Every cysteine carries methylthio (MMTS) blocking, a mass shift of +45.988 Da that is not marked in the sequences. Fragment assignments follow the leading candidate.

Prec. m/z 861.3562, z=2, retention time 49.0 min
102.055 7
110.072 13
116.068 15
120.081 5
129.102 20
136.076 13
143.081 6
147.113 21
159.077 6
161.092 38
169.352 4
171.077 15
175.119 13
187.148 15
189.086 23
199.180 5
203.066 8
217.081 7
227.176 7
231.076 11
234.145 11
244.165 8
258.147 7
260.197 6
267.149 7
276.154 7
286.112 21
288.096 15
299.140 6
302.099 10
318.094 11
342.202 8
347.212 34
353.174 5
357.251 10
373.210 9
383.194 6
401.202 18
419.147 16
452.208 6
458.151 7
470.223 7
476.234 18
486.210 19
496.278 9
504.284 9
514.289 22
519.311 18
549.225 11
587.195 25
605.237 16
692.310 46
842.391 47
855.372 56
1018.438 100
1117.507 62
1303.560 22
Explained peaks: 147.113 is y1, 276.154 is y2, 476.234 is y4, 692.310 is y6, 855.372 is y7, 1018.438 is y8, 1117.507 is y9, 1303.560 is y11, 189.086 is b2, 419.147 is b4, 129.102 is y1-H2O, 258.147 is y2-H2O, 171.077 is b2-H2O, 458.151 is b5-H2O, 587.195 is b6-H2O, 161.092 is a2, 203.066 is internal SD, 217.081 is internal SE, 302.099 is internal DGE, 318.094 is internal SDD, 102.055 is immonium E, 136.076 is immonium Y
Call: TSDDGEVYYSEEAEK
Estimated probability: 0.99
Close rivals: -
Formula: C72H104N16O33
Error: +1.6 ppm
Matched intensity: 56%
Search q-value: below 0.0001
From protein: Extracellular fatty acid-binding protein (EXFABP, A0A1D5NW85)
Protein's organism: Gallus gallus
Order not fixed by the main ion series: T1-S2, G5-E6, S10-E11, E12-A13

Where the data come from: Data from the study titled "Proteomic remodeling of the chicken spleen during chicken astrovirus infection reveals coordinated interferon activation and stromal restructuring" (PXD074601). Sample source (organism): Gallus gallus. Sample details: strain: specific-pathogen-free White Leghorn; material: spleen; time: 4 days post-infection. Cleavage enzyme: trypsin. Instrument of acquisition: Q Exactive.